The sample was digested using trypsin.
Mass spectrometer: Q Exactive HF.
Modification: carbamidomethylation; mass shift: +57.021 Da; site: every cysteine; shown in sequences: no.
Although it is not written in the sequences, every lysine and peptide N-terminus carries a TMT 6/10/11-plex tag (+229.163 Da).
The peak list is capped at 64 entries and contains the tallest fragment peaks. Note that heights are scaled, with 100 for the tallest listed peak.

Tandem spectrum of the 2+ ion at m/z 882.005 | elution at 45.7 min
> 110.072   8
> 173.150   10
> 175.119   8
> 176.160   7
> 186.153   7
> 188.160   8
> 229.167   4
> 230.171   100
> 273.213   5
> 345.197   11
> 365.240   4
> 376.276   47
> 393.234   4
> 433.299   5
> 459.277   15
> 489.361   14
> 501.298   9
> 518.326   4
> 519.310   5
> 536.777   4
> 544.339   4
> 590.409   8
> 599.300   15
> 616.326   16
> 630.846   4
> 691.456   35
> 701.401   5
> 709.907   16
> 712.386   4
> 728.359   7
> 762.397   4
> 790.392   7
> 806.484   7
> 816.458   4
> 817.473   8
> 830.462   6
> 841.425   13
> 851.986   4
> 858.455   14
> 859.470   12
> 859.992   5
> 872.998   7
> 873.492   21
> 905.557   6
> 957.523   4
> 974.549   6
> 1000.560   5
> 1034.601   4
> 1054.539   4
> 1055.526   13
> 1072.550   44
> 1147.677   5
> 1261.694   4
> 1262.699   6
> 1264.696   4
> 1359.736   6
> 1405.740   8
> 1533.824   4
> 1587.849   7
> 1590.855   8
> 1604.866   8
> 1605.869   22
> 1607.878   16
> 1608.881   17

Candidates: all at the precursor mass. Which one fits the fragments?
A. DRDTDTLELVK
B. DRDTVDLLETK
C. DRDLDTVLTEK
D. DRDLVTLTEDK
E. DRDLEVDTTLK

Selected: E, DRDLEVDTTLK. Matching b and y ions: 7 for A, 7 for B, 8 for C, 8 for D and 17 for E.

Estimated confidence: very strong
Labelled peaks: cleaved tag at 230.171; y1 at 376.276; b7 at 1072.550; y4 at 691.456; prec-NH3++ at 873.492; y10++ at 709.907; b3 at 616.326; b3-NH3 at 599.300; b5 at 858.455; y2 at 489.361; b7-NH3 at 1055.526; b5-NH3 at 841.425; b1 at 345.197; b2 at 501.298; y3 at 590.409; y5 at 806.484; prec-H2O++ at 872.998; y9 at 1262.699; a5 at 830.462; y6 at 905.557; y8 at 1147.677; b6 at 957.523; b4-NH3 at 712.386; b7++ at 536.777; b7-H2O at 1054.539; y7 at 1034.601